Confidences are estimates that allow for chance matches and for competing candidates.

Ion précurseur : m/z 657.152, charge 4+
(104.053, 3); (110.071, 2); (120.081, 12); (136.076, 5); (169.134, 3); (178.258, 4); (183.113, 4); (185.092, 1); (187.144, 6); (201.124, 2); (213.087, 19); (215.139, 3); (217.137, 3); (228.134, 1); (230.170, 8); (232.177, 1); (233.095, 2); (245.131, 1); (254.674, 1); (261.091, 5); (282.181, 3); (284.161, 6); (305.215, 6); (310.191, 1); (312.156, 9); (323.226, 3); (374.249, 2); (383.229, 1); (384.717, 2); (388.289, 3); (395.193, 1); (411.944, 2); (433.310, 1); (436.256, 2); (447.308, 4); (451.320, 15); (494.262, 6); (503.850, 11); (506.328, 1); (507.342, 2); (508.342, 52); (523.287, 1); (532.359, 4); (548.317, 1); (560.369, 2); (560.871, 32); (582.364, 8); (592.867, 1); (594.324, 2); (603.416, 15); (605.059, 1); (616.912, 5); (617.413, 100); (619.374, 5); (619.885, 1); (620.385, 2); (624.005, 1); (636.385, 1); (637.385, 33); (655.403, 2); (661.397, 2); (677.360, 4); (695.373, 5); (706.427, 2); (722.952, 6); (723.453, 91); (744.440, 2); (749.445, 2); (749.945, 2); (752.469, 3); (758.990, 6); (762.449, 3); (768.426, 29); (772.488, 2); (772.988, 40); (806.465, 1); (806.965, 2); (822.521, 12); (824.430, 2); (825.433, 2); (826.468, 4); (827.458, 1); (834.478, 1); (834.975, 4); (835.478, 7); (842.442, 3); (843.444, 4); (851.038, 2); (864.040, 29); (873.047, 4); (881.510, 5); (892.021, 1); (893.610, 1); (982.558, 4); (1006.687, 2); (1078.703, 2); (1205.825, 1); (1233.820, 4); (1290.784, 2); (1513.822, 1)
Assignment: (+304.21)-GK(+304.21)VIGGLPDVVTIMEGK(+304.21)
Certainty: secure, 99%
Modified residues: a TMTpro tag on the N-terminus, a TMTpro tag on K2 and a TMTpro tag on K17
Calculated monoisotopic mass: 2624.5757 Da
Backbone bonds with an ion: 13 of 16
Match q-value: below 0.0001
From protein: Myomesin 2 (Myom2, Q14BI5)
Location: 1344-1360
Order not fixed by the main ion series: G1-V3, P8-D9
Assigned peaks:
  617.413 b7^2
  723.453 b9^2
  508.342 y2
  772.988 b10^2
  637.385 y3
  560.871 b6^2
  864.040 b12-H2O^2
  768.426 y4
  213.087 PD internal
  451.320 y1
  822.521 b11^2
  503.850 b4^2
  312.156 PDV internal
  305.215 tag ion
  187.144 TI-CO internal
  619.374 y3-H2O
  261.091 ME internal
  881.510 y5
  447.308 b3^2
  873.047 b12^2
  982.558 y6
  183.113 VT-H2O internal
  532.359 b5^2
  1233.820 b7
  215.139 TI internal
  217.137 IM-CO internal
  104.053 immonium M
  233.095 ME-CO internal
  1006.687 b4
  201.124 VT internal
  384.717 y4^2
  433.310 y1-H2O
  310.191 y3-H2O^2
  254.674 y2^2
  893.610 b3
  1205.825 a7
  185.092 PD-CO internal
  228.134 IGG internal
  245.131 IM internal

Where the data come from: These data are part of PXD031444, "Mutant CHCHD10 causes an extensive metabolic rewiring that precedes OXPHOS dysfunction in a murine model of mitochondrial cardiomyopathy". The sample derives from Mus musculus. Recorded for this sample: material: heart. Proteolysis was carried out with trypsin. Instrument: Orbitrap Fusion Lumos, HCD.